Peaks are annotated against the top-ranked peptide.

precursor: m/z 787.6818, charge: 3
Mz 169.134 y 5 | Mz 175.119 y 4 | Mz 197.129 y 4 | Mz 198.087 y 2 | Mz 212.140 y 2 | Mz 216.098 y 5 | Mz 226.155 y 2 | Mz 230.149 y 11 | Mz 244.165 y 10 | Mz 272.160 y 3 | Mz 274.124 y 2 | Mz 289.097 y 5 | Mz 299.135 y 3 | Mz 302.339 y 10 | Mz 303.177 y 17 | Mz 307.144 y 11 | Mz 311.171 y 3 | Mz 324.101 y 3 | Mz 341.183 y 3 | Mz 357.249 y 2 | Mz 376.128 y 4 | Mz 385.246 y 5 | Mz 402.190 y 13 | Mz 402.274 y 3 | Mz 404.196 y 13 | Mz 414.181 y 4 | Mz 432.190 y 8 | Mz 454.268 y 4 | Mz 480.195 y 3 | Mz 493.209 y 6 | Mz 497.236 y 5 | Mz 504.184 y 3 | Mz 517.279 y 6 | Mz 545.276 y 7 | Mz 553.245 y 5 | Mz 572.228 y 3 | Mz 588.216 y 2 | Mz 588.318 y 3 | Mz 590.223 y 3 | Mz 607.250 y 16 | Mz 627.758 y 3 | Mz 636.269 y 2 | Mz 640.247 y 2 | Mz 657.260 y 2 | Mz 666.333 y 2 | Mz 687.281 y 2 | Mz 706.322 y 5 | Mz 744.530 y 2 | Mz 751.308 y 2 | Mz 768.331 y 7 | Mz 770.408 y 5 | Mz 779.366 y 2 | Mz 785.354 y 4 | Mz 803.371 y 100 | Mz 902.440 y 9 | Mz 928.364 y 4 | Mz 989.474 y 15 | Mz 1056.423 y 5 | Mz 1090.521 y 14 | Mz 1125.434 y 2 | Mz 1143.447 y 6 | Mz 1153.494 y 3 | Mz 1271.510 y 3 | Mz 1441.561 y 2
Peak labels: 307.144 = y2 +C[Carbamidomethyl]K, 493.209 = y4 +GE, 607.250 = y5 +N, 706.322 = y6 +V, 803.371 = y7 +P, 402.190 = y7^2, 902.440 = y8 +V, 989.474 = y9 +S, 1090.521 = y10 +T, 230.149 = b2 +TK, 553.245 = b4 +YC[Carbamidomethyl], 768.331 = b6 +SQ, 928.364 = b7 +C[Carbamidomethyl], 1056.423 = b8 +Q, 1143.447 = b9 +S, 572.228 = b9^2, 1271.510 = b10 +Q, 636.269 = b10^2, 590.223 = y5-NH3, 785.354 = y7-H2O, 212.140 = b2-H2O, 751.308 = b6-NH3, 1125.434 = b9-H2O, 169.134 = int. VP-CO, 197.129 = int. VP, 198.087 = int. SQ-H2O, 216.098 = int. SQ, 289.097 = int. QC[Carbamidomethyl], 311.171 = int. PVN, 324.101 = int. YC[Carbamidomethyl], 376.128 = int. C[Carbamidomethyl]SQ, 497.236 = int. PVNGE, 504.184 = int. SQC[Carbamidomethyl]Q
Assignment: TKYC[Carbamidomethyl]SQC[Carbamidomethyl]QSQTSVPVNGEC[Carbamidomethyl]K - secure, 99%
Modified residues: carbamidomethylation on C4, carbamidomethylation on C7 and carbamidomethylation on C19 | Elemental formula: C94H153N29O36S3 | Theoretical neutral mass: 2360.0195 Da | Mass error: +1.7 ppm | Matched intensity: 68% | Backbone bonds with an ion: 14 of 19 | Stretches of unproven order: T1-K2, Y3-C4, S5-Q6, G17-E18, C19-K20

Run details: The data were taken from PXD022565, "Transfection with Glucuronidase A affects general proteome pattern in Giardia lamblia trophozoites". Sample: Giardia duodenalis assemblage B. Conditions of this sample: strain: WBC6; material: trophozoites; genotype: wild type (untransfected); medium: modified TYI-S-33. Proteolysis: trypsin. Tandem mass spectra were obtained on Q Exactive HF by means of HCD fragmentation.